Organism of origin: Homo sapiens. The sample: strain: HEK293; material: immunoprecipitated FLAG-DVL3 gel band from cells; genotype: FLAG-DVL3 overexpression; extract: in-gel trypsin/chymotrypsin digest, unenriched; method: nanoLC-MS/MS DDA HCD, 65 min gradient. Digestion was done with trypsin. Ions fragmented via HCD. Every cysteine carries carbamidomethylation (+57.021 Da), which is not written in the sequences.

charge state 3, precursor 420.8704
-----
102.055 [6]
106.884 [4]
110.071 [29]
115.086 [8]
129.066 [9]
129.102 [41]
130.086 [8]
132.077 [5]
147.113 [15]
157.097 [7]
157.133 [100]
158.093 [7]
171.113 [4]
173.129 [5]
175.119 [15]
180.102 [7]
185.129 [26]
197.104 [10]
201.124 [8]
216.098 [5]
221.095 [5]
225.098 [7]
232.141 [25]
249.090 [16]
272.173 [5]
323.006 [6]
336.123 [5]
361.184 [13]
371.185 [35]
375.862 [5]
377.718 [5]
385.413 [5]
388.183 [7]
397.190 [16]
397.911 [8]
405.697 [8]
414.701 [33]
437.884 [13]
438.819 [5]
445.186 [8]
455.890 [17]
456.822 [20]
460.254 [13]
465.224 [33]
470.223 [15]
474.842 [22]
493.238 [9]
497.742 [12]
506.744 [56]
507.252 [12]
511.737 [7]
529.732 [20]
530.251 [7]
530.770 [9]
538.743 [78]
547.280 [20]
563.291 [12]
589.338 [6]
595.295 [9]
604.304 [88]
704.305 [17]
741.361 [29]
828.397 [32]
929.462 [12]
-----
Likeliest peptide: ALM[Oxidation]TSHGSVEGR
Confidence: high, 99%
Mods: oxidation on M3 | Molecular formula: C50H85N17O19S | Precursor error: -2.7 ppm | Source protein: Protein ECT2 (ECT2, Q9H8V3) | Observed mass: 1259.589 Da | Order taken from the database: none
Fragment matches: imm(E) (102.055) | imm(H) (110.071) | a2 (157.133) | y1-NH3 (158.093) | y1 (175.119) | b2 (185.129) | internal-SH-CO (197.104) | internal-M[Oxidation]T-CO (221.095) | internal-SH (225.098) | y2 (232.141) | internal-M[Oxidation]T (249.090) | internal-M[Oxidation]TS (336.123) | y3 (361.184) | y7(2+) (371.185) | y11(3+) (397.190) | y8-H2O(2+) (405.697) | y8(2+) (414.701) | y4 (460.254) | y9(2+) (465.224) | y10-CH4SO(2+) (506.744) | y10-H2O(2+) (529.732) | y5-NH3 (530.251) | y10(2+) (538.743) | y5 (547.280) | y6 (604.304) | y7 (741.361) | y8 (828.397)